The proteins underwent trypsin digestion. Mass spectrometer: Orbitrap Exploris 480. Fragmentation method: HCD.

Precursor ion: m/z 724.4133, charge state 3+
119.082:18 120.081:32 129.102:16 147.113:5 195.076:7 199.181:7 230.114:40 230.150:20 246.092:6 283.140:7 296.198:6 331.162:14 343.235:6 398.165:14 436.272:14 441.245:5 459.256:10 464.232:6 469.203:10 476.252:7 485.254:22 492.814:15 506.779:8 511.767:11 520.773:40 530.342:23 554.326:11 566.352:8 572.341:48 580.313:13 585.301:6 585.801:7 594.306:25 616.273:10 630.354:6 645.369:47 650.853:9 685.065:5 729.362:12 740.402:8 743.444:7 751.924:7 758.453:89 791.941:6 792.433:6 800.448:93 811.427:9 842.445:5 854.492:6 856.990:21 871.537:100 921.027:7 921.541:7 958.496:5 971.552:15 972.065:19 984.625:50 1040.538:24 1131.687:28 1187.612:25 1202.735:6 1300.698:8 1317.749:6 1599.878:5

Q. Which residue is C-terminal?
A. K, that is, lysine.

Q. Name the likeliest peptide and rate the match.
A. TQTKIPGQDAFIILDNIRK [99%]

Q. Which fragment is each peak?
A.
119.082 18 n/a
120.081 32 immonium F
129.102 16 y1-H2O+
147.113 5 y1+
195.076 7 n/a
199.181 7 n/a
230.114 40 b2+
230.150 20 int(TK)
246.092 6 n/a
283.140 7 int(PGQ)
296.198 6 n/a
331.162 14 b3+
343.235 6 int(TKI)
398.165 14 int(PGQD)
436.272 14 y7++
441.245 5 b4-H2O+
459.256 10 b4+
464.232 6 n/a
469.203 10 int(PGQDA)
476.252 7 b9-H2O++
485.254 22 b9++
492.814 15 y8++
506.779 8 n/a
511.767 11 b10-H2O++
520.773 40 b10++
530.342 23 y4+
554.326 11 b5-H2O+
566.352 8 y9++
572.341 48 b5+
580.313 13 n/a
585.301 6 b11-H2O++
585.801 7 b11-NH3++
594.306 25 b11++
616.273 10 int(PGQDAF)
630.354 6 n/a
645.369 47 y5+
650.853 9 b12++
685.065 5 n/a
729.362 12 n/a
740.402 8 n/a
743.444 7 n/a
751.924 7 y13++
758.453 89 y6+
791.941 6 y14-NH3++
792.433 6 n/a
800.448 93 y14++
811.427 9 n/a
842.445 5 n/a
854.492 6 n/a
856.990 21 y15++
871.537 100 y7+
921.027 7 y16++
921.541 7 n/a
958.496 5 n/a
971.552 15 y17++
972.065 19 n/a
984.625 50 y8+
1040.538 24 b10+
1131.687 28 y9+
1187.612 25 b11+
1202.735 6 y10+
1300.698 8 b12+
1317.749 6 y11+
1599.878 5 y14+

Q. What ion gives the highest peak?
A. You are looking at y7+ at m/z 871.537, which corresponds to the last 7 residues (ILDNIRK), charge 1+.